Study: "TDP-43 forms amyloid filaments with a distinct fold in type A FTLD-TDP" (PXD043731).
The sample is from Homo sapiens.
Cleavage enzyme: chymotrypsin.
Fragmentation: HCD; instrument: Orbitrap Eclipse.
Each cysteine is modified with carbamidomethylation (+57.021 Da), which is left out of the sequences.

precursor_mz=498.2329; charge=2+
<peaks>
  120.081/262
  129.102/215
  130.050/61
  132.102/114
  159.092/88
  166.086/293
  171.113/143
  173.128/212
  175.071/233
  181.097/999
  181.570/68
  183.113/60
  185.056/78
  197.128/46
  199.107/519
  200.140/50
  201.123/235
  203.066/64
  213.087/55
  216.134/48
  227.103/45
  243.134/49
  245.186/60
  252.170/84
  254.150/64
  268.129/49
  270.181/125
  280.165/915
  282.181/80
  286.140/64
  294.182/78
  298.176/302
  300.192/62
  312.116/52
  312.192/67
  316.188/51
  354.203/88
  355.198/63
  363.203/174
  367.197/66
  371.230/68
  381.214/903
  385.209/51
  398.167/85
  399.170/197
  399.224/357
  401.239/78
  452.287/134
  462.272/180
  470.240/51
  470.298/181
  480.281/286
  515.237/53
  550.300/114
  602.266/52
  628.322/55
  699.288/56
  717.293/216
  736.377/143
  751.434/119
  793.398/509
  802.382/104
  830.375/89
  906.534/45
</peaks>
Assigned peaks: 166.09 [y1 +F] | 550.30 [y4 +RDL] | 736.38 [y5 +W] | 793.40 [y6 +G] | 203.07 [b2 +DS] | 602.27 [b5 +GWR] | 717.29 [b6 +D] | 830.38 [b7 +L] | 185.06 [b2-H2O] | 699.29 [b6-H2O] | 175.07 [a2] | 802.38 [a7] | 515.24 [internal GWRD] | 120.08 [imm. F] | 159.09 [imm. W]
Interpretation: DSGWRDLF [99%]
Theoretical neutral mass: 994.4508 Da
Precursor mass error: +0.4 ppm
Cleavages seen: 6 of 7
Precursor neutral mass: 994.451 Da
Residues whose order the peaks leave open: D1-S2